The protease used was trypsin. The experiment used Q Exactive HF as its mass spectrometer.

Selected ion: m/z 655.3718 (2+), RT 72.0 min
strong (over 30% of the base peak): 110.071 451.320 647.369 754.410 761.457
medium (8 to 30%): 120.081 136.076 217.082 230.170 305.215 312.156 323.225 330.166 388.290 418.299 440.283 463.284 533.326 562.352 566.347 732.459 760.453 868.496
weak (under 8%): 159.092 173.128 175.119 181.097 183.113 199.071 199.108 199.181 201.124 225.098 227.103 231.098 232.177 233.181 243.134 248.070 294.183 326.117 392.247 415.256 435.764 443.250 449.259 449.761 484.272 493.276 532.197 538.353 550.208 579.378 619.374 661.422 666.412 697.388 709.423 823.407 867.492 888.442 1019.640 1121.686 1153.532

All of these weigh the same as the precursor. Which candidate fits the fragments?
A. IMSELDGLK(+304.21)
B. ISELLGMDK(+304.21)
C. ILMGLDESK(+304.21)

Choice B (ISELLGMDK(+304.21)). Match counts for b and y ions: 1 for A, 8 for B and 2 for C.

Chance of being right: 0.99
Fragment annotation: [(451.320, "y1 +K(+304.21)"), (566.347, "y2 +D"), (697.388, "y3 +M"), (754.410, "y4 +G"), (867.492, "y5 +L"), (201.124, "b2 +IS"), (330.166, "b3 +E"), (443.250, "b4 +L"), (183.113, "b2-18"), (312.156, "b3-18"), (173.128, "a2"), (415.256, "a4"), (305.215, "cleaved tag")]